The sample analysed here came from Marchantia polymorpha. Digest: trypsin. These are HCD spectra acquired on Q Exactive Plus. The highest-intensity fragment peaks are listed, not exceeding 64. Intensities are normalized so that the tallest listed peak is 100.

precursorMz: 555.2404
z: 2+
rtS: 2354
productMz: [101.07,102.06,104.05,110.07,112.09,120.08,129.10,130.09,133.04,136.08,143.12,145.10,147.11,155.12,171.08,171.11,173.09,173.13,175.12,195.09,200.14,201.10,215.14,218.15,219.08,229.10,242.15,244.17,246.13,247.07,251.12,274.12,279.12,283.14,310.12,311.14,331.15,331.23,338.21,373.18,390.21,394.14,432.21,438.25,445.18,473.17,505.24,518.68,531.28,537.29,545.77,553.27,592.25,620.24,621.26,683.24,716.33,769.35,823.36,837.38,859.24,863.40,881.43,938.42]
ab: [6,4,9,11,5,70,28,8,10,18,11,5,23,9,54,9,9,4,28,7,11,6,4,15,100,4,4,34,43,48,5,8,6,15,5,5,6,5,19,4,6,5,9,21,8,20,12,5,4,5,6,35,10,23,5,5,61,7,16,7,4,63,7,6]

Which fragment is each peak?
y1 = 147.11; y2 = 244.17; y4 = 438.25; y5 = 553.27; y6 = 716.33; y7 = 863.40; y7^2 = 432.21; b2 = 247.07; b3 = 394.14; y1-H2O = 129.10; y1-NH3 = 130.09; a2 = 219.08; internal GH = 195.09; internal MF-CO = 251.12; internal MF = 279.12; internal FY-CO = 283.14; internal DGH = 310.12; internal FY = 311.14; internal YDGH = 473.17; Imm-M = 104.05; Imm-H = 110.07; Imm-F = 120.08; Imm-Y = 136.08

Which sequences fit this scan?
DMFYDGHPK
Confidence: very high

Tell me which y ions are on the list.
y1, y2, y4, y5, y6 and y7.